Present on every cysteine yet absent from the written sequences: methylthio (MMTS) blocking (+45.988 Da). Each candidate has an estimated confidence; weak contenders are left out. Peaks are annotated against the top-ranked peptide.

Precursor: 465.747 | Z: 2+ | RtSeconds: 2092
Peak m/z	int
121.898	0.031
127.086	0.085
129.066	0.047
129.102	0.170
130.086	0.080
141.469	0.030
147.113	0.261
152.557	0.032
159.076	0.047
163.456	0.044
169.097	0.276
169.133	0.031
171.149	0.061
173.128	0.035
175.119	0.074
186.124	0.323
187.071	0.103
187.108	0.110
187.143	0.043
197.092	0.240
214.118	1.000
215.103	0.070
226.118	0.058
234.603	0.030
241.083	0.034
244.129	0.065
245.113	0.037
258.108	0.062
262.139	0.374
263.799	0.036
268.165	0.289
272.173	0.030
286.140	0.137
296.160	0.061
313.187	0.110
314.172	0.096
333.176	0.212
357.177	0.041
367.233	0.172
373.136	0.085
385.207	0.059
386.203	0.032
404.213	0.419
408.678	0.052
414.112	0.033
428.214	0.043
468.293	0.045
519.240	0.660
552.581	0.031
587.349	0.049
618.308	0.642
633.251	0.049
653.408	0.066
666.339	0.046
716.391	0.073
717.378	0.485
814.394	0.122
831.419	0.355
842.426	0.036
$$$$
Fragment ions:
y1	147.113
y2	262.139
y3	333.176
y4	404.213
y5	519.240
y6	618.308
y7	717.378
y8	831.419
b2	214.118
b3	313.187
y1-H2O	129.102
y1-NH3	130.086
y2-H2O	244.129
y2-NH3	245.113
y4-H2O	386.203
y8-NH3	814.394
b2-NH3	197.092
b3-NH3	296.160
a2	186.124
int DA-CO	159.076
int DA	187.071
int VD-CO	187.108
int VD	215.103
int DAA	258.108
int VDA	286.140
int VVD	314.172
int VDAA	357.177
int DAAD	373.136
int VVDA	385.207
int NVVD	428.214
Call: VNVVDAADK - 99%
Mods: none
Formula: C39H67N11O15
Calculated monoisotopic mass: 929.4818 Da
Intensity explained: 77%
Bonds covered: 8 of 8
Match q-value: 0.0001
Measured neutral mass: 929.479 Da

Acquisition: The sample was taken from Marchantia polymorpha. The proteins had been digested by trypsin. Instrument: Orbitrap Exploris 480 (fragmentation by HCD).